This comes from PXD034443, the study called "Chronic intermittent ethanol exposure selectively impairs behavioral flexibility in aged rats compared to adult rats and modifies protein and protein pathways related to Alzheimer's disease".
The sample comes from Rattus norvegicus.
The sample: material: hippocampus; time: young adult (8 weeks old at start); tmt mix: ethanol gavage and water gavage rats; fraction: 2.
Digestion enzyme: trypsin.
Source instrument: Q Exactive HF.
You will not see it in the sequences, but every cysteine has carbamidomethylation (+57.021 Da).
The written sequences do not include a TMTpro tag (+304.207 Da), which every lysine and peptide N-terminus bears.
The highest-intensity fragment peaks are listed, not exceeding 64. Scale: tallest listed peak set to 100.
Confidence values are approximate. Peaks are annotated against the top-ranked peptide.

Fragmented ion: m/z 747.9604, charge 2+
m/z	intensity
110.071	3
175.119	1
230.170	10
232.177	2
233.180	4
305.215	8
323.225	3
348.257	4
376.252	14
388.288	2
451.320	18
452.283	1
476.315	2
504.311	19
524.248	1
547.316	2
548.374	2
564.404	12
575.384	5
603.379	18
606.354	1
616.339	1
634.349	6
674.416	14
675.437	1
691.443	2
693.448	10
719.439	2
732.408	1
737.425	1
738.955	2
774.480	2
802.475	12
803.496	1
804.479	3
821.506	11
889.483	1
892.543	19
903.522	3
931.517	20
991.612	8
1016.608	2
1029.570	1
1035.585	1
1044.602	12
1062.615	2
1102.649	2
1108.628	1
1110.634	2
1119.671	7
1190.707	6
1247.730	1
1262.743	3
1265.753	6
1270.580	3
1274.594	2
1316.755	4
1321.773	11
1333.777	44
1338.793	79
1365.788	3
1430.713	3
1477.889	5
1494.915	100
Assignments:
305.215  whole tag
348.257  a1
376.252  b1
451.320  y1
476.315  a2
504.311  b2
564.404  y2
575.384  a3
603.379  b3
674.416  b4
675.437  y3-H2O
693.448  y3
738.955  precursor-H2O^2
774.480  a5
802.475  b5
803.496  y4-H2O
804.479  y4-NH3
821.506  y4
892.543  y5
903.522  a6
931.517  b6
991.612  y6
1016.608  a7
1044.602  b7
1102.649  y7-NH3
1119.671  y7
1494.915  precursor
Putative peptide: AQVAQELK
Confidence: very high
Modifications: only the fixed ones
Formula: C54[13C]14H117N13[15N]4O19
Precursor error: -0.0 ppm
Explained intensity: 59%
Backbone bonds with an ion: 7 of 7
Source protein: Mitochondrial ubiquitin ligase activator of NFKB 1 (Mul1, D4A1H7)
Species: Rattus norvegicus
Measured neutral mass: 1493.906 Da